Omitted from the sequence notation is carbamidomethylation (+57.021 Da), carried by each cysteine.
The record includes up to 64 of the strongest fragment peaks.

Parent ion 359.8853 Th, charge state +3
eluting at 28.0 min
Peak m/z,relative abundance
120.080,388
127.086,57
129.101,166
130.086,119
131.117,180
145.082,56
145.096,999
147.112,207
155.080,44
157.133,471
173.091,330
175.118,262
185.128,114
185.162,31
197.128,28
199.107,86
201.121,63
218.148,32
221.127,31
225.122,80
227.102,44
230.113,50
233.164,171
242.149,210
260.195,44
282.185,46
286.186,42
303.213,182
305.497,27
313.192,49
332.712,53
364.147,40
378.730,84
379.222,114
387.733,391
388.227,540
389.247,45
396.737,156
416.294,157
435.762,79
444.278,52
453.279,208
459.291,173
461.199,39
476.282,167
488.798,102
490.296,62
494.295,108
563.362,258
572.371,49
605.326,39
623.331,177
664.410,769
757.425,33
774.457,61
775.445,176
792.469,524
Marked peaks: 175.12 is y1, 303.21 is y2, 416.29 is y3, 563.36 is y4, 282.19 is y4^2, 664.41 is y5, 332.71 is y5^2, 792.47 is y6, 396.74 is y6^2, 453.28 is y7^2, 488.80 is y8^2, 173.09 is b2, 286.19 is y2-NH3, 774.46 is y6-H2O, 387.73 is y6-H2O^2, 388.23 is y6-NH3^2, 444.28 is y7-H2O^2, 155.08 is b2-H2O, 757.43 is b7-H2O, 145.10 is a2, 157.13 is int. AI-CO, 185.13 is int. AI, 230.11 is int. QT, 242.15 is int. IQ, 120.08 is imm. F
Candidate: TAIQTFIKR
Confidence: very strong
Modified residues: none; Explained intensity: 70%; Bond coverage: 8 of 8; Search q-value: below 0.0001; From protein: Nonsense-mediated mRNA decay factor SMG8 (smg-8, O62301); Location: 333-341; Protein's organism: Caenorhabditis elegans; Measured neutral mass: 1076.634 Da

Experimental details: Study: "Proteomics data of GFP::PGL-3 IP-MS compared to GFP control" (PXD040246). Species of origin: Caenorhabditis elegans. Experimental condition: material: embryos; treatment: heat stress (26 °C); extract: GFP-Trap immunoprecipitation. Proteolytic enzyme: trypsin. Setup: Orbitrap Exploris 480, HCD.